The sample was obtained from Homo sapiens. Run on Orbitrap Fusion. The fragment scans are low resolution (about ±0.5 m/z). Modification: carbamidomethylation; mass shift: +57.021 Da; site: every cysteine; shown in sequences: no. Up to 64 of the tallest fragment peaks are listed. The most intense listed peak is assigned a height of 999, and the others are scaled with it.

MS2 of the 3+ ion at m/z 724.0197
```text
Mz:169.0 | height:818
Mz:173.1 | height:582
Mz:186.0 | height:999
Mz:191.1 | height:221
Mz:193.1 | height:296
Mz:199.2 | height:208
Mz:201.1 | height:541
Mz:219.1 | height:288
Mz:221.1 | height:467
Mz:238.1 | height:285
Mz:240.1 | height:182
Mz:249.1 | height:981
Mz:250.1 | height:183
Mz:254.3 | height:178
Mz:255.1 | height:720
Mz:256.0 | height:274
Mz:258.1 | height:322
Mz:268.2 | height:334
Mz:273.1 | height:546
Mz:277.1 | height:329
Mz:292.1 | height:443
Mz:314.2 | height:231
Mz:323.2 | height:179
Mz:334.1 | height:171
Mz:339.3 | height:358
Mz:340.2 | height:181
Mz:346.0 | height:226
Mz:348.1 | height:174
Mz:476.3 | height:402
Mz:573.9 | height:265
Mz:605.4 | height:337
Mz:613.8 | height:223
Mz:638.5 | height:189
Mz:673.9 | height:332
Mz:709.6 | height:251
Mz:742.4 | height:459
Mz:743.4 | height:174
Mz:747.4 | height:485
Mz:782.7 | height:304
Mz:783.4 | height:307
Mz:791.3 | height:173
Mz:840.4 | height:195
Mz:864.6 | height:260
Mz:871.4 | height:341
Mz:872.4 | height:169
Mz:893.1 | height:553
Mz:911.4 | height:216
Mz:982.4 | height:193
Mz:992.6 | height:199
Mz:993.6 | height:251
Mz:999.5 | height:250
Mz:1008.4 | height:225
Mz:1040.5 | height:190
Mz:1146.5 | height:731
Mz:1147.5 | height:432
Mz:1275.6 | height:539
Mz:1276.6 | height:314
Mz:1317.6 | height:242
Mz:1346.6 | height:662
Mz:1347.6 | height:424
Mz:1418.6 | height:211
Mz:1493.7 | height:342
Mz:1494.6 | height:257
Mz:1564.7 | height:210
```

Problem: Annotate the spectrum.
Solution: {"268.2": "y2", "339.3": "y3", "476.3": "y4", "605.4": "y5", "742.4": "y6", "871.4": "y7", "999.5": "y8", "1146.5": "y9", "573.9": "y9++", "1275.6": "y10", "638.5": "y10++", "1346.6": "y11", "673.9": "y11++", "1493.7": "y12", "747.4": "y12++", "1564.7": "y13", "864.6": "y14++", "893.1": "y15++", "186.0": "b2", "273.1": "b3", "1008.4": "b18++", "982.4": "y8-NH3", "169.0": "b2-NH3", "255.1": "b3-H2O", "743.4": "y6 13C", "872.4": "y7 13C", "1147.5": "y9 13C", "1276.6": "y10 13C", "1347.6": "y11 13C", "1494.6": "y12 13C"}

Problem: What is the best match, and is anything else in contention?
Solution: {"GQSLGYAFAEFQEHEHALK[Label:13C(6)15N(2)]": "99%"}